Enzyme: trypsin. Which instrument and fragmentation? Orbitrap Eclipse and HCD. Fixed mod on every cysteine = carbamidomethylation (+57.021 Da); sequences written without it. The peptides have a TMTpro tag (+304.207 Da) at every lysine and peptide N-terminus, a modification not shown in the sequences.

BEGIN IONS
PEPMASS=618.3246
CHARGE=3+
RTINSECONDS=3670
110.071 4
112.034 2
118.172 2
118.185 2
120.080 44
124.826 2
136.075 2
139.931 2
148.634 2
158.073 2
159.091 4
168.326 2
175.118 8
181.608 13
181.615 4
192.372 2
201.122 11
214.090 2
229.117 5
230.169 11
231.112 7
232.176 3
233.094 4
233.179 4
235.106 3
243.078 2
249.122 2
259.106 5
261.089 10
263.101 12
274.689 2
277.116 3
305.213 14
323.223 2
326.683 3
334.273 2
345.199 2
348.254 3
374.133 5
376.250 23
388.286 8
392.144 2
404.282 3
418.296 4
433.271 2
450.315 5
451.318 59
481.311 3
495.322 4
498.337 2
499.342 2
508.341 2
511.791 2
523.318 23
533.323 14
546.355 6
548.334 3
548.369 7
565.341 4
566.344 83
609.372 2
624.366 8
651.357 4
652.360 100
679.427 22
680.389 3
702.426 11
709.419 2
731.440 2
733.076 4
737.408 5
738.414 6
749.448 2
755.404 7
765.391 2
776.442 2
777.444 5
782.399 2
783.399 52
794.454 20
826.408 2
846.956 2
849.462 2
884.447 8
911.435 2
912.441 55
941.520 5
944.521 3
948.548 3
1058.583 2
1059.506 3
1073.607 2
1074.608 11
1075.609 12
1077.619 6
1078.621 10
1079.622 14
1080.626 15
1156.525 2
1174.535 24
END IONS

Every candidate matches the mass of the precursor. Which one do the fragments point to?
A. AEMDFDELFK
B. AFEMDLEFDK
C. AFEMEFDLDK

Answer C: AFEMEFDLDK. Compare the matched b and y ions: 2 for A, 6 for B and 12 for C.

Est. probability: 0.99
Marked peaks: imm F = 120.080 | internal DL-CO = 201.122 | internal DL = 229.117 | internal EM-CO = 233.094 | internal FD-CO = 235.106 | internal EM-H2O = 243.078 | internal FE-CO = 249.122 | internal FE-H2O = 259.106 | internal EM = 261.089 | internal FD = 263.101 | internal FE = 277.116 | cleaved tag = 305.213 | a1+ = 348.254 | internal EFD-H2O = 374.133 | b1+ = 376.250 | internal EFD = 392.144 | y1+ = 451.318 | a2+ = 495.322 | b2+ = 523.318 | y2-H2O+ = 548.334 | y2+ = 566.344 | a3+ = 624.366 | b3+ = 652.360 | y3+ = 679.427 | a4+ = 755.404 | b4-H2O+ = 765.391 | y4-H2O+ = 776.442 | b4+ = 783.399 | y4+ = 794.454 | a5+ = 884.447 | b5+ = 912.441 | y5+ = 941.520 | b6+ = 1059.506 | b7-H2O+ = 1156.525 | b7+ = 1174.535